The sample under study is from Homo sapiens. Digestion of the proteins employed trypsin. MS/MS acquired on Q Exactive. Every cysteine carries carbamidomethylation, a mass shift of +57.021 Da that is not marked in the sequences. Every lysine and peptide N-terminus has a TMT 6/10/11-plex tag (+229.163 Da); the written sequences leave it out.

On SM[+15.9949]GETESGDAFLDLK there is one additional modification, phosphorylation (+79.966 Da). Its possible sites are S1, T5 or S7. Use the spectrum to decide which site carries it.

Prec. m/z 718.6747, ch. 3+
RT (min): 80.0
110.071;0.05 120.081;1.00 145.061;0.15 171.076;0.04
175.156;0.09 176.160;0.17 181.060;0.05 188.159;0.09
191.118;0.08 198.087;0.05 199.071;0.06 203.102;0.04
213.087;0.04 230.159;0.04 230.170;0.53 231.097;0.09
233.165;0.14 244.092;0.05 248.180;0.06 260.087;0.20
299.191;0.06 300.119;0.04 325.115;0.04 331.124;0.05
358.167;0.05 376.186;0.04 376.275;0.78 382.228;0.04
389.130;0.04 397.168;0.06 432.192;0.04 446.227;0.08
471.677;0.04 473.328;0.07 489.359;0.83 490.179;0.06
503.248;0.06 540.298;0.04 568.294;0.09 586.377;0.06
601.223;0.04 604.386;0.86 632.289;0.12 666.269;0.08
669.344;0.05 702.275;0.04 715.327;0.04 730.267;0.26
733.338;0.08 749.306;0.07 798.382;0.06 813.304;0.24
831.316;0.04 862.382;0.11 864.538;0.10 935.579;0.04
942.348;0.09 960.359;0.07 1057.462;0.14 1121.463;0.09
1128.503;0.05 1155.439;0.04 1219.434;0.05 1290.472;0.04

When tested against b1 at 397.168, b3 at 601.223 and b4 at 730.267, the placement at S1 holds and the placement at T5 does not. On the basis of b1 at 397.168, b4 at 730.267 and b6 at 960.359, the site that fits is S1, not S7. The modification is located at S1, i.e. S[+79.9663]M[+15.9949]GETESGDAFLDLK.

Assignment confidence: firm
Assignments:
120.08  immonium F
145.06  internal SG
203.10  internal ET-CO
213.09  internal ET-H2O
230.17  cleaved tag
231.10  internal ET
244.09  internal GDA
260.09  internal SGD
331.12  internal SGDA
376.19  internal FLD
376.28  y1
389.13  internal ESGD
397.17  b1
446.23  b2-H3PO4
489.36  y2
503.25  b3-H3PO4
586.38  y3-H2O
601.22  b3
604.39  y3
632.29  b4-H3PO4
666.27  b4-CH4SO
702.28  a4
730.27  b4
733.34  b5-H3PO4
813.30  b5-H2O
831.32  b5
862.38  b6-H3PO4
864.54  y5
935.58  y6
942.35  b6-H2O
960.36  b6
1121.46  b9-H3PO4
1155.44  b9-CH4SO
1219.43  b9
1290.47  b10